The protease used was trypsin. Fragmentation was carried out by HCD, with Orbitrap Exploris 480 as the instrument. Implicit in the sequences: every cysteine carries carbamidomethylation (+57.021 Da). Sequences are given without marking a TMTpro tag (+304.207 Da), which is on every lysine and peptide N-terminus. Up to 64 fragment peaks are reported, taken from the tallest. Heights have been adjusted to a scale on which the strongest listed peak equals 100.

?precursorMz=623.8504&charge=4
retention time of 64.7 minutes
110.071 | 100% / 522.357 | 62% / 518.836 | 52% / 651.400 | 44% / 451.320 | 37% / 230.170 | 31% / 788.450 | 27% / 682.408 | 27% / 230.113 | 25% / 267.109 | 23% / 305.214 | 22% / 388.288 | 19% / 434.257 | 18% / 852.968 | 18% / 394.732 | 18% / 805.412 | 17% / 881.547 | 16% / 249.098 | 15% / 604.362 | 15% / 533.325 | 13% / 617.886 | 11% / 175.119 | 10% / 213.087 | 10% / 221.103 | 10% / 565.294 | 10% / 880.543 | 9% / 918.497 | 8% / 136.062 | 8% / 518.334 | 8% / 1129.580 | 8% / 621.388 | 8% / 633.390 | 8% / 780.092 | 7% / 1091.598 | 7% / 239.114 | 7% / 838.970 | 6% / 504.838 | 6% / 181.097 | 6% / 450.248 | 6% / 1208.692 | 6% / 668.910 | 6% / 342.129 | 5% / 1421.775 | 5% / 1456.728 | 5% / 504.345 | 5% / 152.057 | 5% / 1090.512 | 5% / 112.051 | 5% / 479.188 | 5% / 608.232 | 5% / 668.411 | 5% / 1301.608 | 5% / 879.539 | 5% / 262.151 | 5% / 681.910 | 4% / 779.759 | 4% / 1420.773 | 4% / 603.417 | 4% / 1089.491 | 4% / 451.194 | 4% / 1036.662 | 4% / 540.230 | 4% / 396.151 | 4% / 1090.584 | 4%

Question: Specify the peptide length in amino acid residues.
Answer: It has 14 residues.

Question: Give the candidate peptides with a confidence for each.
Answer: EVAKPTEPDEHEAK
Confidence: 99%

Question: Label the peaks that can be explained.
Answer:
m/z 110.071: imm(H)
m/z 522.357: y2
m/z 518.836: b4^2+
m/z 651.400: y3
m/z 451.320: y1
m/z 682.408: b7^2+
m/z 267.109: internal EH
m/z 305.214: intact tag
m/z 434.257: b1
m/z 852.968: b10^2+
m/z 394.732: y4^2+
m/z 249.098: internal EH-H2O
m/z 604.362: b3
m/z 533.325: b2
m/z 617.886: b6^2+
m/z 213.087: internal PD
m/z 565.294: y7^2+
m/z 1129.580: y7
m/z 633.390: y3-H2O
m/z 239.114: internal EH-CO
m/z 450.248: y5-H2O^2+
m/z 342.129: internal EPD
m/z 1456.728: y10
m/z 504.345: y2-H2O
m/z 479.188: internal PDEH
m/z 608.232: internal PDEHE
m/z 603.417: internal VAK
m/z 1036.662: b4
m/z 540.230: internal PTEPD
m/z 396.151: internal EHE